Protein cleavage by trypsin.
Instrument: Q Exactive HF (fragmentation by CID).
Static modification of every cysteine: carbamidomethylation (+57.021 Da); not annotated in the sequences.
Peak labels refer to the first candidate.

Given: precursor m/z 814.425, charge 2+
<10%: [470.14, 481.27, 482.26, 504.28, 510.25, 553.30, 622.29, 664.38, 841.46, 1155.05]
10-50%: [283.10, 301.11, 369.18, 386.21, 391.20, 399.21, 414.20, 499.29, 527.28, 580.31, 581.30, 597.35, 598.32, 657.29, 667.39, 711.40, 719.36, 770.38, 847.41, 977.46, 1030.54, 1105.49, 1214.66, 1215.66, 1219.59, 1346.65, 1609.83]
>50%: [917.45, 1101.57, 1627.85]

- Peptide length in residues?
  14 amino acid residues.

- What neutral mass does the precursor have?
  Computed: 1626.835 Da. Method: (m/z − 1.00728) × 2.

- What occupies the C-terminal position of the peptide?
  R, arginine.

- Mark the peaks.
  * 399.21 = y3 +HSR
* 657.29 = y5 +EE
* 770.38 = y6 +L
* 917.45 = y7 +F
* 1030.54 = y8 +I
* 1101.57 = y9 +A
* 1214.66 = y10 +I
* 664.38 = y11 2+ +L
* 301.11 = b3 +EGN
* 414.20 = b4 +L
* 527.28 = b5 +I
* 598.32 = b6 +A
* 711.40 = b7 +I
* 283.10 = b3-H2O
* 510.25 = b5-NH3
* 580.31 = b6-H2O
* 581.30 = b6-NH3
* 841.46 = b8-NH3
* 386.21 = a4
* 499.29 = a5
* 1627.85 = prec

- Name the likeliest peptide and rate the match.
  1. EGNLIAIFLEEHSR (99%)

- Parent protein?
  Dynamin-binding protein (Dnmbp, Q6TXD4), residues 1217 to 1230.

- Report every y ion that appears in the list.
  y3, y5, y6, y7, y8, y9, y10 and y11.